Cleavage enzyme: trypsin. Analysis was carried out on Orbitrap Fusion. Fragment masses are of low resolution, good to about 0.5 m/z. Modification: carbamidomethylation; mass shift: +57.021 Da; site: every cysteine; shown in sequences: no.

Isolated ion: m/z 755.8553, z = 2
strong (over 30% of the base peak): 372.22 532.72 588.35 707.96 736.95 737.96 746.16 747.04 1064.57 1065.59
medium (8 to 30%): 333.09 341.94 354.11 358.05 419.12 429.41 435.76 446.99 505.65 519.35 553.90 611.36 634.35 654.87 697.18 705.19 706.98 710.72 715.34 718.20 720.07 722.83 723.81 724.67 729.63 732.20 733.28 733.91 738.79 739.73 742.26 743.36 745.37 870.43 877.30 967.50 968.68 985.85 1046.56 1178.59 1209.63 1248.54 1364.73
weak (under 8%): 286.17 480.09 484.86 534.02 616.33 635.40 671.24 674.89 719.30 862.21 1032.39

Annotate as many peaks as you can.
[(333.09, "y(3)"), (634.35, "y(6)"), (733.28, "y(7)"), (870.43, "y(8)"), (435.76, "y(8)++"), (967.50, "y(9)"), (1064.57, "y(10)"), (654.87, "y(12)++"), (877.30, "b(8)"), (1178.59, "b(11)"), (1364.73, "b(13)"), (616.33, "y(6)-H2O"), (715.34, "y(7)-H2O"), (1046.56, "y(10)-H2O"), (588.35, "y(11)-H2O++"), (419.12, "a(4)"), (532.72, "y(10)++ or b(10)++"), (747.04, "precursor-H2O++"), (635.40, "y(6) isotope"), (1065.59, "y(10) isotope")]

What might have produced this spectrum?
TTDEPPHVEGDSVK
Probability: 99%